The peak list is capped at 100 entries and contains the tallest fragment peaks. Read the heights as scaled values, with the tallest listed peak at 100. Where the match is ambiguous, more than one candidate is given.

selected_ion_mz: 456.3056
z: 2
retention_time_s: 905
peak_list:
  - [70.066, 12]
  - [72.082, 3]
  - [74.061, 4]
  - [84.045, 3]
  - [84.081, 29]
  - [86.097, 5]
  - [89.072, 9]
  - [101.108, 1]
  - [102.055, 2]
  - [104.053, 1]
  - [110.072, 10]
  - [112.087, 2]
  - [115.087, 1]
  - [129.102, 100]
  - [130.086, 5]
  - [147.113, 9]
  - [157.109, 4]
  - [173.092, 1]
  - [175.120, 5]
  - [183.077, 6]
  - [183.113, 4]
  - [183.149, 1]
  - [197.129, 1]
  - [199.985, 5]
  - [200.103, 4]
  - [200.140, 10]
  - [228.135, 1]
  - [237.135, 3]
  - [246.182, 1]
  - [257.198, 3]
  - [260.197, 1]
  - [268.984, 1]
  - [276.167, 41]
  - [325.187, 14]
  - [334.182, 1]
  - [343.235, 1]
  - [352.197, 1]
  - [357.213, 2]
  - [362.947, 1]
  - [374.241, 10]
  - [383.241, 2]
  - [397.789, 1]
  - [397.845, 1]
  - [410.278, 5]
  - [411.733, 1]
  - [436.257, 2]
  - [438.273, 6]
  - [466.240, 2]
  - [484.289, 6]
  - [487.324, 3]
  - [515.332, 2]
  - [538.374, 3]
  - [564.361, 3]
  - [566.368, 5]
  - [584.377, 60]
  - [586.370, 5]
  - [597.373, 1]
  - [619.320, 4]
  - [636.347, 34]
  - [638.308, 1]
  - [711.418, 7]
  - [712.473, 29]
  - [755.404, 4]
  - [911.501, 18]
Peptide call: AKKPINLK (high, 99%)
Elemental formula: C42H78N12O10; Theoretical neutral mass: 910.5964 Da; Explained intensity: 58%; From protein: Restriction endonuclease type IV Mrr domain-containing protein (TPHV1_130022, A0A0B7GQX1); Residues: 220-227; Measured neutral mass: 910.597 Da; Residues whose order the peaks leave open: A1-K2
What each peak is: 70.066 [Imm-P] | 84.081 [Imm-K-NH3] | 86.097 [Imm-L/I] | 101.108 [Imm-K] | 129.102 [y1-H2O] | 130.086 [y1-NH3] | 147.113 [y1] | 183.113 [b2-NH3] | 200.140 [b2] | 260.197 [y2] | 325.187 [PIN internal] | 357.213 [y3-NH3] | 374.241 [y3] | 438.273 [PINL internal] | 487.324 [y4] | 538.374 [b5] | 584.377 [y5] | 712.473 [y6]
Likely interfering peptide: AQNITHVK [z=2] - 200.103 [b2] | 246.182 [y2] | 383.241 [y3] | 484.289 [y4] | 597.373 [y5] | 711.418 [y6]

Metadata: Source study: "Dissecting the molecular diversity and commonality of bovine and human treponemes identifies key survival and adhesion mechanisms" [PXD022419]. Recorded for this sample: organism: Treponema phagedenis; material: cell pellet. Proteolysis was carried out with trypsin. Instrument of acquisition: Q Exactive.